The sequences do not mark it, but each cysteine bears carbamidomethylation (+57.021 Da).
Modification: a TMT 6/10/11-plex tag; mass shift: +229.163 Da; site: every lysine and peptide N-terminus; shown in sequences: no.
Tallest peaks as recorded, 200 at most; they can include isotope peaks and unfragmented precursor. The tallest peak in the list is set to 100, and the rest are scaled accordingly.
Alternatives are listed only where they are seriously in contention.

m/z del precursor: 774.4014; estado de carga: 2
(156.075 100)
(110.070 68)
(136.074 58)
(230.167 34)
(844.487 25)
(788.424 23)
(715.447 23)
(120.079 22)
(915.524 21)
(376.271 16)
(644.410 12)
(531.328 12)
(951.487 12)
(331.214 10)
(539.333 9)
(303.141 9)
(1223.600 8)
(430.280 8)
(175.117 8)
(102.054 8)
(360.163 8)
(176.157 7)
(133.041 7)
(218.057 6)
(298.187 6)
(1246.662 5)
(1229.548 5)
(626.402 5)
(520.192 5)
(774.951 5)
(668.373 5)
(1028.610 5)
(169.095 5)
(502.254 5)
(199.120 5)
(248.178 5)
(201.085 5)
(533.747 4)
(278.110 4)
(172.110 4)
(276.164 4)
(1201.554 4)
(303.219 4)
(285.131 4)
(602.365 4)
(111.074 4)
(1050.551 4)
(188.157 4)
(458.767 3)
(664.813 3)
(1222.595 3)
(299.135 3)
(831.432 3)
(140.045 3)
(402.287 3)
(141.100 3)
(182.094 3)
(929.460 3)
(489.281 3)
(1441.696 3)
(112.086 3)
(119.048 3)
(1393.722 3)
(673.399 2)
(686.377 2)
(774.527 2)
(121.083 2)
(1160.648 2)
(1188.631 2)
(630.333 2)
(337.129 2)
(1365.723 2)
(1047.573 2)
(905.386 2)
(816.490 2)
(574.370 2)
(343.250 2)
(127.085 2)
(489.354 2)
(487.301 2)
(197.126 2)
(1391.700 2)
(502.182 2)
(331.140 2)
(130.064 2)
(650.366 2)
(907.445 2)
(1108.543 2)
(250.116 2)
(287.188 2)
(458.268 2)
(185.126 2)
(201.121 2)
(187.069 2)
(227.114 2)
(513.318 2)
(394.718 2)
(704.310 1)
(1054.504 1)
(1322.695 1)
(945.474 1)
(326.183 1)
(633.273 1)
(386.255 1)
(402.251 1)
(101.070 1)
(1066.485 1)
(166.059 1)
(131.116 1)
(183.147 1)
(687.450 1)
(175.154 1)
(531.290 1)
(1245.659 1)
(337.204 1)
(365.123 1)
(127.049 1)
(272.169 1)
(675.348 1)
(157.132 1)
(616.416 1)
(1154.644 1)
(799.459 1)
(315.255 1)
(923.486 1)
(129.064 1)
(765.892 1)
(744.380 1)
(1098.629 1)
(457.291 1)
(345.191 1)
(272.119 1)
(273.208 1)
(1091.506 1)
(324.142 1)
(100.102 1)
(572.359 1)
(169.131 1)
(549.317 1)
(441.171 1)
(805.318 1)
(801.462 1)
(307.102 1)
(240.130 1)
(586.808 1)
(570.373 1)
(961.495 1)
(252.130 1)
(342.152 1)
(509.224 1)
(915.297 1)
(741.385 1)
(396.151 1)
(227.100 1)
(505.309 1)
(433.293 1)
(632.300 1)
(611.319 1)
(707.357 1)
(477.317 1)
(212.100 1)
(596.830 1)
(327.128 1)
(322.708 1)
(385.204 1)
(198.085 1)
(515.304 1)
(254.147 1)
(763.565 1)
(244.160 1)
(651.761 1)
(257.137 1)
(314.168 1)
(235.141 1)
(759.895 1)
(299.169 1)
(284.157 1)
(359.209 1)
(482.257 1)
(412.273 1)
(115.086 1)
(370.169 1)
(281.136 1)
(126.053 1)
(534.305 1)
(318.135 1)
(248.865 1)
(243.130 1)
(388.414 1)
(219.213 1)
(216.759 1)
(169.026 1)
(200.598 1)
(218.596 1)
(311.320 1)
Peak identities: 156.08 -> y1 +H; 303.14 -> y2 +F; 360.16 -> y3 +G; 520.19 -> y4 +C; 633.27 -> y5 +L; 704.31 -> y6 +A; 331.21 -> b1 +T; 430.28 -> b2 +V; 531.33 -> b3 +T; 644.41 -> b4 +L; 715.45 -> b5 +A; 844.49 -> b6 +E; 915.52 -> b7 +A; 1028.61 -> b8 +L; 1188.63 -> b9 +C; 1245.66 -> b10 +G; 285.13 -> y2-18; 342.15 -> y3-18; 502.18 -> y4-18; 412.27 -> b2-18; 513.32 -> b3-18; 626.40 -> b4-18; 303.22 -> a1; 402.29 -> a2; 616.42 -> a4; 687.45 -> a5; 816.49 -> a6; 1160.65 -> a9; 765.89 -> prec-17^2; 157.13 -> LA-28 internal; 185.13 -> LA internal; 201.09 -> AE internal; 201.12 -> VT internal; 218.06 -> CG internal; 272.12 -> AEA internal; 314.17 -> LAE internal; 331.14 -> LCG internal; 365.12 -> CGF internal; 385.20 -> LAEA internal; 102.05 -> imm(E); 110.07 -> imm(H); 120.08 -> imm(F); 133.04 -> imm(C(cam)); 230.17 -> intact tag; 111.07 -> imm(H) 13C; 121.08 -> imm(F) 13C
Proposed peptides:
- TVTLAEALCGFH (confident)
Modifications: only the fixed ones
Monoisotopic mass: 1546.8017 Da
Explained intensity: 53%
Bond coverage: 11 of 11
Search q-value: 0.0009
From protein: Uncharacterized protein (NEMVEDRAFT_v1g118966, A7SHV1)
Residues: 268-279
Organism: Nematostella vectensis
Neutral mass: 1546.788 Da
Termini: one end was not made by the enzyme
Residues the ladder does not order: none

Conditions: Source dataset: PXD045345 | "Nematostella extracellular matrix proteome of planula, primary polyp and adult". The material is from Nematostella vectensis. Sample details: material: decellularized mesoglea (extracellular matrix). Digestion of the proteins employed trypsin. Note that the instrument was Q Exactive.